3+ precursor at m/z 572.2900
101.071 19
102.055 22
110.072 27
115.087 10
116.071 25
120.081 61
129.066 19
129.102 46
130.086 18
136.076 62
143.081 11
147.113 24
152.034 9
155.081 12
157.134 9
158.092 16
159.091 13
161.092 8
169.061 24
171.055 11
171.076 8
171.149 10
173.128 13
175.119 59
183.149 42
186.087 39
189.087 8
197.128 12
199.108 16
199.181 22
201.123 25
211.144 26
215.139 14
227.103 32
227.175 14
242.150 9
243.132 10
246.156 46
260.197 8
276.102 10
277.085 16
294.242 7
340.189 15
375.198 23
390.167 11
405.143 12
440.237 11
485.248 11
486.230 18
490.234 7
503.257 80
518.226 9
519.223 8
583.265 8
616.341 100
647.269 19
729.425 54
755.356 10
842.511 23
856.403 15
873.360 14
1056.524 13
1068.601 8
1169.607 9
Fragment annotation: y1 +R = 175.119, y2 +A = 246.156, y3 +E = 375.198, y4 +Q = 503.257, y5 +L = 616.341, y6 +L = 729.425, y7 +L = 842.511, y9 +PE = 1068.601, b2 +GA = 129.066, b3 +M(+15.99) = 276.102, b4 +E = 405.143, b5 +L = 518.226, b6 +E = 647.269, b8 +PE = 873.360, y1-NH3 = 158.092, y4-H2O = 485.248, y4-NH3 = 486.230, a2 = 101.071, a5 = 490.234, internal EP-CO = 199.108, internal LL-CO = 199.181, internal EL-CO = 215.139, internal EP = 227.103, internal LL = 227.175, internal LQ = 242.150, internal EL = 243.132, internal M(+15.99)E = 277.085, internal LEP = 340.189, internal M(+15.99)EL = 390.167, immonium E = 102.055
Interpretation: GAM(+15.99)ELEPELLLQEAR
Confidence in the match: 90%
Modified residues: oxidation on M3; Monoisotopic mass: 1713.8607 Da; Mass error: -7.3 ppm; Precursor neutral mass: 1713.848 Da; Residues the ladder does not order: G1-A2, P7-E8

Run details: The specimen is from Homo sapiens. Conditions of this sample: material: peripheral blood mononuclear cells; treatment: inflammatory stimulation plus dexamethasone; extract: cytoplasmic proteins. Enzyme: trypsin. Precursors were fragmented using HCD.